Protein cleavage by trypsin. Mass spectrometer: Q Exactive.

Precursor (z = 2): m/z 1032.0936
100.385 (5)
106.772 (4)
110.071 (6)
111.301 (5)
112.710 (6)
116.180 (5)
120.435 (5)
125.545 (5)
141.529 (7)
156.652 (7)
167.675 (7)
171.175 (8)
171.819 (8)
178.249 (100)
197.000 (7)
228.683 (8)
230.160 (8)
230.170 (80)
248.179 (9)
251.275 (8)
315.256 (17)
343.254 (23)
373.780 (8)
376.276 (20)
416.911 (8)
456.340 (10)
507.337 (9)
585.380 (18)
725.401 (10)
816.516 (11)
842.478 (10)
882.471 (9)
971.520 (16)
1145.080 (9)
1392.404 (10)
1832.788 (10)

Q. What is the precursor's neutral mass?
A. The value is 2062.173 Da, the product of (m/z − 1.00728) and 2.

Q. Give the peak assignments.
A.
* 376.276 = y1 +K[TMT6plex]
* 816.516 = y5
* 343.254 = b1 +[TMT6plex]-L
* 456.340 = b2 +I
* 585.380 = b3 +E
* 842.478 = b5 +QE
* 971.520 = b6 +E
* 315.256 = a1
* 230.170 = tag ion

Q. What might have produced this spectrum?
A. [TMT6plex]-LIEQEEYLNVQVK[TMT6plex]
Assignment confidence: secure, 99%

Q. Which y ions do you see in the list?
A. y1 and y5.

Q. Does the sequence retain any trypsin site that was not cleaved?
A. Zero missed sites.

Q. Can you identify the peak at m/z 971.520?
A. m/z 971.520: b6, the first 6 residues (LIEQEE), charge 1+.

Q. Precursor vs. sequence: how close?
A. We calculate m/z 1032.0931, so the error is +0.5 ppm.